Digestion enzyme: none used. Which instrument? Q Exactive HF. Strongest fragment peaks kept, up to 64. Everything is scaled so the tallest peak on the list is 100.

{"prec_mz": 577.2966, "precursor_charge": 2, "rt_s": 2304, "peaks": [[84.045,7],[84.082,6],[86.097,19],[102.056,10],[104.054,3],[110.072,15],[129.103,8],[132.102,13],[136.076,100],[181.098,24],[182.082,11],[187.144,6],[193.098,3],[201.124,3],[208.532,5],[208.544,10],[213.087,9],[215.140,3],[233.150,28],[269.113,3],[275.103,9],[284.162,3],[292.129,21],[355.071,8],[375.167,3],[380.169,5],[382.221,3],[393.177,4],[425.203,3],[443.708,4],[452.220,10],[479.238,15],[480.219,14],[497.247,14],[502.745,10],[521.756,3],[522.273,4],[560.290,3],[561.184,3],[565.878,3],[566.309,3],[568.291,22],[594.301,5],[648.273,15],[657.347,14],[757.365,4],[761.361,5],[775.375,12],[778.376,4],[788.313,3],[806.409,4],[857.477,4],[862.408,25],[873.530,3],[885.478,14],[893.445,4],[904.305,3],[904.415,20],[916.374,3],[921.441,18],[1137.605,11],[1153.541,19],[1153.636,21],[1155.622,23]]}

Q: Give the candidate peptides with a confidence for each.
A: QPRDPPTETL
How sure: 0.99

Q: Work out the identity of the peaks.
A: 233.150 [y(2)+] | 568.291 [precursor-H2O++] | 904.415 [b(8)-NH3+] | 86.097 [L/I immonium] | 921.441 [b(8)+] | 479.238 [b(4)-H2O+] | 480.219 [b(4)-NH3+] | 657.347 [y(6)+] | 497.247 [b(4)+] | 132.102 [y(1)+] | 775.375 [b(7)-NH3+] | 102.056 [E immonium] | 452.220 [b(8)-H2O++] | 502.745 [b(9)-H2O++] | 84.045 [E-H2O immonium] | 594.301 [b(5)+] | 893.445 [a(8)+] | 566.309 [a(5)+] | 382.221 [b(3)+] | 215.140 [y(2)-H2O+] | 425.203 [int(PPTE)] | 560.290 [y(5)+]